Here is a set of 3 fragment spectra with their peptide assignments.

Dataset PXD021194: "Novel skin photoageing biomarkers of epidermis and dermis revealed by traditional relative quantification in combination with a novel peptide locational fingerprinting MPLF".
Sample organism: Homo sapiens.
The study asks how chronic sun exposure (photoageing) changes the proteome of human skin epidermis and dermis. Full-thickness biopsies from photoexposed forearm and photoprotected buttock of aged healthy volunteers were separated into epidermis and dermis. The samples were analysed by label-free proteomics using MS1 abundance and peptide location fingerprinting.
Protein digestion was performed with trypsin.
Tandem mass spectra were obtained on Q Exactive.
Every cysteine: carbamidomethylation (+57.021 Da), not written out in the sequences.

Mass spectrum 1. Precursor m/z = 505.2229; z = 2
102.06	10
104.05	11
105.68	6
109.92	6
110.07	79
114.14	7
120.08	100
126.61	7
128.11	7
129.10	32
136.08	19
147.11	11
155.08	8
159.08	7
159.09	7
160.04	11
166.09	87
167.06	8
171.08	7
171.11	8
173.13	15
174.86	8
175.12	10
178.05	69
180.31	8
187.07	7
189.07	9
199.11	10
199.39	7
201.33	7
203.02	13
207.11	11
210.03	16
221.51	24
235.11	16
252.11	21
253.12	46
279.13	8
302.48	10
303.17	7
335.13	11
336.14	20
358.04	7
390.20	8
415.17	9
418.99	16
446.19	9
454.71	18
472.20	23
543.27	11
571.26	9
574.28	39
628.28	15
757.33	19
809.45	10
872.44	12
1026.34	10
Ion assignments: 166.09 y1, 253.12 y2, 252.11 b2, 415.17 b3, 472.20 b4, 571.26 b5, 628.28 b6, 757.33 b7, 235.11 y2-H2O, 543.27 a5, 159.08 internal GE-CO, 187.07 internal GE, 335.13 internal NYG, 102.06 imm E, 110.07 imm H, 120.08 imm F, 136.08 imm Y
Proposed sequence: HNYGVGESF, secure
Precursor mass error: +1.1 ppm | Bonds covered: 7 of 8 | Cleavage: one end was not made by the enzyme | Residues the ladder does not order: H1-N2

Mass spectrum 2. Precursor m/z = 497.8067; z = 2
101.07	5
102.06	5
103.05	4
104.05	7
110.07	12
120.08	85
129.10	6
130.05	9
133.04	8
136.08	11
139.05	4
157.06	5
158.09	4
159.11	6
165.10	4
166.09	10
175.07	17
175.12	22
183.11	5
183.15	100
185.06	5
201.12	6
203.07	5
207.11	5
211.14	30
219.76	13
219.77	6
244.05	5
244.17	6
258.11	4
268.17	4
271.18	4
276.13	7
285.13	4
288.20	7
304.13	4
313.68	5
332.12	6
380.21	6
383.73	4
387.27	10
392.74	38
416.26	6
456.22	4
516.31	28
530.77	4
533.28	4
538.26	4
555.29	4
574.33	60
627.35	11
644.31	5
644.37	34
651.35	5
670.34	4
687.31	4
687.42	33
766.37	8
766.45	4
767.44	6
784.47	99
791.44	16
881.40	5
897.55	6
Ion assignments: 175.12 y1, 288.20 y2, 416.26 y4, 574.33 y6, 687.42 y7, 784.47 y8, 392.74 y8++, 897.55 y9, 211.14 b2, 158.09 y1-NH3, 271.18 y2-NH3, 766.45 y8-H2O, 767.44 y8-NH3, 383.73 y8-H2O++, 183.15 a2, 268.17 internal PLG
Proposed sequence: PLPLGTGALR, secure
Precursor mass error: +1.7 ppm | Bonds covered: 7 of 9 | Taxon: Homo sapiens | Cleavage: one end was not made by the enzyme | Residues the ladder does not order: G5-T6, G7-A8

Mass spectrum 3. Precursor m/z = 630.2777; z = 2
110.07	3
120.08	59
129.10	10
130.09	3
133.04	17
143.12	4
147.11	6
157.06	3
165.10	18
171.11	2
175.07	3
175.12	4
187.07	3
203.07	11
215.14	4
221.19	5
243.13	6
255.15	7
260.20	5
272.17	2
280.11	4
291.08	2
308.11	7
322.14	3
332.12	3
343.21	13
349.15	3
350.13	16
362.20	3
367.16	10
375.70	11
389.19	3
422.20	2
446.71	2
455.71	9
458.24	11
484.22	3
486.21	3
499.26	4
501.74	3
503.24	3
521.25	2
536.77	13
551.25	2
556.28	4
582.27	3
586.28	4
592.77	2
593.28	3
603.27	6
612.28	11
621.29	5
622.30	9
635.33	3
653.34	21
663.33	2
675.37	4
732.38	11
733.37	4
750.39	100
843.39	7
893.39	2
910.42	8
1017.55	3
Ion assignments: 147.11 y1, 362.20 y3, 499.26 y4, 556.28 y5, 653.34 y6, 750.39 y7, 375.70 y7++, 910.42 y8, 455.71 y8++, 203.07 b2, 350.13 b3, 129.10 y1-H2O, 130.09 y1-NH3, 635.33 y6-H2O, 732.38 y7-H2O, 893.39 y8-NH3, 446.71 y8-H2O++, 332.12 b3-H2O, 175.07 a2, 322.14 a3, 280.11 internal FC-CO, 308.11 internal FC, 389.19 internal PPGH, 503.24 internal PPGHN, 110.07 imm H, 120.08 imm F, 133.04 imm C(cam)
Proposed sequence: SDFCPPGHNTK, secure
Precursor mass error: +0.6 ppm | Bonds covered: 8 of 10 | Taxon: Homo sapiens | Cleavage: one end was not made by the enzyme | Residues the ladder does not order: S1-D2, N9-T10